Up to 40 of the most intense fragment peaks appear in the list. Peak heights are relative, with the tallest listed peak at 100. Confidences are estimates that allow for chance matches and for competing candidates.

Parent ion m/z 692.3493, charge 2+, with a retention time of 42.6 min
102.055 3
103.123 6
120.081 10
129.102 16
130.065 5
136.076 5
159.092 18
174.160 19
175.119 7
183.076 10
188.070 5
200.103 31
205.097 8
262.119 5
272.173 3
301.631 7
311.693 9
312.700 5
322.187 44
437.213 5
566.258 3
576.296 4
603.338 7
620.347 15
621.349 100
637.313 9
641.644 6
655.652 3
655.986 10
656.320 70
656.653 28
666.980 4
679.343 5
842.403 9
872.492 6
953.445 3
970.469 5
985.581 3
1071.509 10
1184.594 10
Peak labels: [(102.055, "Imm-E"), (120.081, "Imm-F"), (136.076, "Imm-Y"), (175.119, "y1"), (183.076, "b2-NH3"), (200.103, "b2"), (322.187, "y2"), (437.213, "y3"), (566.258, "y4"), (679.343, "y5"), (842.403, "y6"), (970.469, "y7"), (1071.509, "y8"), (1184.594, "y9")]
ID: AQLTQYIEN[Deamidated]FR
Confidence: 99%
Mods: deamidation on N9
Chemical formula: C62H94N16O20
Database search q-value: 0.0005
Protein match: Apolipoprotein A-I L homeolog precursor (apoa1.L, Q7ZYS5)
Residues: 210-220
Organism: Xenopus laevis
Observed mass: 1382.684 Da
Order not fixed by the main ion series: A1-Q2

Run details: The sample was taken from Xenopus laevis. Recorded for this sample: material: calvaria bone (frontoparietal); time: stage NF60 (metamorphic tadpole). enzyme=trypsin. Instrument and fragmentation method: Q Exactive HF-X, HCD.